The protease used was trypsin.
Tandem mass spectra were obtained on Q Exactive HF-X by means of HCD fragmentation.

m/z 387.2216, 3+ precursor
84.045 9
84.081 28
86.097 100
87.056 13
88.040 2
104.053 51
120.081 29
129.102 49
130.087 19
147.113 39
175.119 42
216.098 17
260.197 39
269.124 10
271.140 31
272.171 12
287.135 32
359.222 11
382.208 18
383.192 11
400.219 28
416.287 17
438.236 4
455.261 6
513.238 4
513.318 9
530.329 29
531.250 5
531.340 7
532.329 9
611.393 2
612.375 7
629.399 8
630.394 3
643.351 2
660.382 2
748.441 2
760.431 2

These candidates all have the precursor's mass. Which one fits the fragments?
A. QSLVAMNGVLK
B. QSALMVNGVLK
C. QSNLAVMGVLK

Choose B, QSALMVNGVLK. Match counts for b and y ions: 5 for A, 9 for B and 5 for C.

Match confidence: 99%
Annotated peaks:
ion	m/z
y1	147.113
y2	260.197
y4	416.287
y5	530.329
y6	629.399
y7	760.431
b2	216.098
b3	287.135
b4	400.219
y1-H2O	129.102
y1-NH3	130.087
y6-NH3	612.375
b3-H2O	269.124
b4-H2O	382.208
b4-NH3	383.192
int. VNG	271.140
Q-NH3 immonium	84.045
K-NH3 immonium	84.081
L/I immonium	86.097
N immonium	87.056
M immonium	104.053